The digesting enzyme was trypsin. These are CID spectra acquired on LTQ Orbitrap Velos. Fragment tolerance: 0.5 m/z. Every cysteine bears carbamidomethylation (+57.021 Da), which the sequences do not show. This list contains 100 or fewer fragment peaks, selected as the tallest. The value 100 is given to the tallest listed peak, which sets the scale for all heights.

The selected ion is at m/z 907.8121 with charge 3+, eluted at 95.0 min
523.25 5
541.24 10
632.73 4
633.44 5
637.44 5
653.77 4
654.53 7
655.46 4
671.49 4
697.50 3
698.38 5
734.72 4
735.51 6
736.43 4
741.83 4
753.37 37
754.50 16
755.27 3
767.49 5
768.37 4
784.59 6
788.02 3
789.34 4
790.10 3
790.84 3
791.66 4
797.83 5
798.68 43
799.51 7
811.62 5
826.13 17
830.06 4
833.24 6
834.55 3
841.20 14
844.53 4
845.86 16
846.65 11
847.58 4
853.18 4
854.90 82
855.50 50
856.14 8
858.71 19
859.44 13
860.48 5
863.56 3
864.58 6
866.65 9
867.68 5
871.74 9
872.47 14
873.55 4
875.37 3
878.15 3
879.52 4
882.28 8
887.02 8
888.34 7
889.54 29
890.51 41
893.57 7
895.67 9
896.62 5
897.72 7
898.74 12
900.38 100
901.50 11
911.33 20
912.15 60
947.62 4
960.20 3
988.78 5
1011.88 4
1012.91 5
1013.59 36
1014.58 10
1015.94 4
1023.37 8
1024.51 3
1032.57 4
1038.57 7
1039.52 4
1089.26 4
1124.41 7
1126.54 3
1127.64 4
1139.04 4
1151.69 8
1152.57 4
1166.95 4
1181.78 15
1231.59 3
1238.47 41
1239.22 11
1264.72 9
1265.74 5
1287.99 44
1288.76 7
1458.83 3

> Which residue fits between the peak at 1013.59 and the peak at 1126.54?
The gap comes to 112.95. The residue that fits is leucine or isoleucine (L/I), residue mass 113.08.

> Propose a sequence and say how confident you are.
ILYYQDKVQISDEIIPGSLADLVE [confident]

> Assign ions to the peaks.
900.38 y9 | 854.90 b14²⁺ | 1287.99 b23²⁺ | 798.68 b13²⁺ | 1238.47 b22²⁺ | 1013.59 y10 | 911.33 b15²⁺ | 845.86 b14-H2O²⁺ | 1181.78 b21²⁺ | 901.50 y9 iso1 | 1014.58 y10 iso1 | 1264.72 b10 | 1151.69 b9 | 1023.37 b8 or b18-H2O²⁺ | 1265.74 b10 iso1 | 1152.57 b9 iso1 | 1126.54 y11